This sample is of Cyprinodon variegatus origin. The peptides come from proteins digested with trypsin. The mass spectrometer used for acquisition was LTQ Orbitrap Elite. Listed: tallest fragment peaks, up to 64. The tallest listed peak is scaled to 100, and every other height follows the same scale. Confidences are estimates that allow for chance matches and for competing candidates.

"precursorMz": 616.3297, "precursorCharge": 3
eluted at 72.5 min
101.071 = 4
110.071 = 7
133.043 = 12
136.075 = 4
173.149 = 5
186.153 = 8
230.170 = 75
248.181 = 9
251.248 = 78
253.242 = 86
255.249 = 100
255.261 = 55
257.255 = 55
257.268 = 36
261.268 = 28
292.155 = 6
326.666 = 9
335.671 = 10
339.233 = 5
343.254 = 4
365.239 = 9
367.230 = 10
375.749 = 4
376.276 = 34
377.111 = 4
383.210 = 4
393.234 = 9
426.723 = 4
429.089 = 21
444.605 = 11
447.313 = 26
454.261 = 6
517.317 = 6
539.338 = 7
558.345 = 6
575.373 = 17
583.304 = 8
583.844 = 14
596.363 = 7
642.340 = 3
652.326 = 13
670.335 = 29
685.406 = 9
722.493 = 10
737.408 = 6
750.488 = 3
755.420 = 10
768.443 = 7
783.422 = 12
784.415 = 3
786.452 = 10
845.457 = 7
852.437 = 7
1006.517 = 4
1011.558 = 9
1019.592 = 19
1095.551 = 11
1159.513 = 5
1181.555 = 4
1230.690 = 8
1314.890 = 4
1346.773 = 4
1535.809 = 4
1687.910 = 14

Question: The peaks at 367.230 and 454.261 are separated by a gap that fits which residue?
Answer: Subtraction gives 87.031, which matches the residue mass of serine (S) (87.032).

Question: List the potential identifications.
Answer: [TMT6plex]-HSESLC[Carbamidomethyl]TDLQAK[TMT6plex]
Chance of being right: 99%

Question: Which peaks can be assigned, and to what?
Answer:
m/z 376.276: y1
m/z 447.313: y2
m/z 575.373: y3
m/z 367.230: b1
m/z 454.261: b2
m/z 583.304: b3
m/z 292.155: b3++
m/z 670.335: b4
m/z 335.671: b4++
m/z 783.422: b5
m/z 558.345: y3-NH3
m/z 786.452: y5-NH3
m/z 652.326: b4-H2O
m/z 326.666: b4-H2O++
m/z 383.210: b5-H2O++
m/z 339.233: a1
m/z 642.340: a4
m/z 755.420: a5
m/z 377.111: int(C[Carbamidomethyl]TD)
m/z 101.071: Q immonium
m/z 110.071: H immonium
m/z 133.043: C(cam) immonium
m/z 230.170: cleaved tag

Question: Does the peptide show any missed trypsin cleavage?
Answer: Zero missed sites.